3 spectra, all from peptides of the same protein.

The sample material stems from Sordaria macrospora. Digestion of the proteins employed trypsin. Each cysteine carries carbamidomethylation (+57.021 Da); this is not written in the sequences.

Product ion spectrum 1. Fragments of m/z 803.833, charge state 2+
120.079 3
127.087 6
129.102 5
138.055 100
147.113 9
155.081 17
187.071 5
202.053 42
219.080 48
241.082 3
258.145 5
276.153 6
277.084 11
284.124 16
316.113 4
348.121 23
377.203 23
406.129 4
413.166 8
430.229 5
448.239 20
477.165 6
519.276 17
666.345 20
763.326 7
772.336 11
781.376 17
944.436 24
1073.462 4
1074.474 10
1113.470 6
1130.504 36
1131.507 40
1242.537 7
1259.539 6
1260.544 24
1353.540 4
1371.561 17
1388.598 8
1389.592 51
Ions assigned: y1 147.11, y2 276.15, y3 377.20, y4 448.24, y5 519.28, y6 666.35, y7 781.38, y8 944.44, y10 1130.50, y11 1259.54, y12 1388.60, b2 219.08, b3 348.12, b4 477.17, y1-H2O 129.10, y2-H2O 258.15, y4-H2O 430.23, y10-NH3 1113.47, y12-NH3 1371.56, b2-CH4SO 155.08, b3-CH4SO 284.12, b4-CH4SO 413.17, int. EG 187.07, int. M[Oxidation]E 277.08, int. EEG 316.11, int. M[Oxidation]EE 406.13, immonium F 120.08, y10 iso1 1131.51
Putative peptide: AM[Oxidation]EEGEYDFAATEK, probability 99%

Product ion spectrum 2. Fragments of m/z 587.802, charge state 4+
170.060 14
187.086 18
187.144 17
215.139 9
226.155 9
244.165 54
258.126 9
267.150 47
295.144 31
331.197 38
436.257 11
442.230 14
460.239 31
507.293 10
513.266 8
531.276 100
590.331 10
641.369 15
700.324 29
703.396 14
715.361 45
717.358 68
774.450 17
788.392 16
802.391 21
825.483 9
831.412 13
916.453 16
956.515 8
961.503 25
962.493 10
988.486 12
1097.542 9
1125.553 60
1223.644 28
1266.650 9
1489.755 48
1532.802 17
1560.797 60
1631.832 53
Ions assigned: y2 244.17, y3 331.20, y4 460.24, y5 531.28, y6 717.36, y7 788.39, y9 916.45, y12 1223.64, b2 295.14, b8 988.49, b9 1125.55, b13 1489.76, b14 1560.80, b15 1631.83, y2-H2O 226.16, y4-H2O 442.23, y5-H2O 513.27, y6-NH3 700.32, a2 267.15, a14 1532.80, int. AW 258.13, int. PPIGA 436.26, int. PPIGAA 507.29
Putative peptide: FFIEQVSHHPPIGAAWAESPK, probability 99%
Another precursor seems to contribute: NKVTFIAWSPDDAGIK (3+, m/z 587.98): b5 590.33, y7 715.36, b7 774.45, y8 802.39

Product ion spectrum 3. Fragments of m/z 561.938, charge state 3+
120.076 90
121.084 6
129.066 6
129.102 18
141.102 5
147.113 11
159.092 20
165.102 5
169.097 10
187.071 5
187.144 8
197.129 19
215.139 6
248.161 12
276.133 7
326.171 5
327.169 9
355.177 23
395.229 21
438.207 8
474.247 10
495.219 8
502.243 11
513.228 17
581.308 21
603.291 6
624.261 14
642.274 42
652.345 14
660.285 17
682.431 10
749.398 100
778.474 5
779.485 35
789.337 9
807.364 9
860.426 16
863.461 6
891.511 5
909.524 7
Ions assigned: y1 147.11, y2 248.16, y3 395.23, y4 581.31, y5 652.35, y6 749.40, b6 660.29, y1-H2O 129.10, y7-NH3 860.43, b3-H2O 327.17, b5-H2O 513.23, b6-H2O 642.27, b7-H2O 789.34, int. PA-CO 141.10, int. PA 169.10, int. GE 187.07, int. FQ 276.13, int. PAW 355.18, int. PAWF 502.24, int. PAWFT 603.29, immonium W 159.09
Putative peptide: ESKGEEFQPAWFTK, probability 99%

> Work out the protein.
PH domain-containing protein (SMACR_01261, A0A8S8ZXG5).

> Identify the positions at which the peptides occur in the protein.
FFIEQVSHHPPIGAAWAESPK (937-957), AMEEGEYDFAATEK (1154-1167), ESKGEEFQPAWFTK (1182-1195).

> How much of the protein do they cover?
The sequence coverage is 49 of 1238 residues, equal to 4%.